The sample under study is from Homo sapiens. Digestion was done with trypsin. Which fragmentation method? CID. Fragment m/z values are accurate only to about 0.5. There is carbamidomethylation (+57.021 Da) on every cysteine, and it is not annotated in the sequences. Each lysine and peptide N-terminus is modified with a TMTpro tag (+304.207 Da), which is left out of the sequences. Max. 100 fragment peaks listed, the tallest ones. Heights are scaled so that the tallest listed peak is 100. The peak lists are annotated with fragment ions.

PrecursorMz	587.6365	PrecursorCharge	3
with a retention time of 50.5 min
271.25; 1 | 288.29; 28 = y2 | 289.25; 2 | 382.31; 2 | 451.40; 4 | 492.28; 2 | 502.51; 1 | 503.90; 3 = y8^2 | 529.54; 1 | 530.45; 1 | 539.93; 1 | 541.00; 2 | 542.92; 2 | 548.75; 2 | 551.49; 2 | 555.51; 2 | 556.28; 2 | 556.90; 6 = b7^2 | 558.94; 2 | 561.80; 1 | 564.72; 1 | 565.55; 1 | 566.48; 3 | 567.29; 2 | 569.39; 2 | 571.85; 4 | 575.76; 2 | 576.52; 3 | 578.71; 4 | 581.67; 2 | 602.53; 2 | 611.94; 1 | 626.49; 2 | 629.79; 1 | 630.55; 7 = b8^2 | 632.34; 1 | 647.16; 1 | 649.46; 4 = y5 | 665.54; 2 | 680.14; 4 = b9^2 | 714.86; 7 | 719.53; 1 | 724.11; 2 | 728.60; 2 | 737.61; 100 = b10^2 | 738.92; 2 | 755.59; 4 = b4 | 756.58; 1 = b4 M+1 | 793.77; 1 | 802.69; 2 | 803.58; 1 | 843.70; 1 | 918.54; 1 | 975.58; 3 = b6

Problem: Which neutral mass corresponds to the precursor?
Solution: 1759.888 Da, obtained as 3 × (m/z − 1.00728).

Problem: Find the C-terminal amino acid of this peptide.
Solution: R (arginine).

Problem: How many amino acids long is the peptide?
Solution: The peptide is 12 residues long.

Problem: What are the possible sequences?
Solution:
* SYAEYGHFVDIR (confidence 0.99)

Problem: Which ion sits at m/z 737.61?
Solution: The ion b10^2 gives the peak at m/z 737.61; it corresponds to the first 10 residues (SYAEYGHFVD), charge 2+.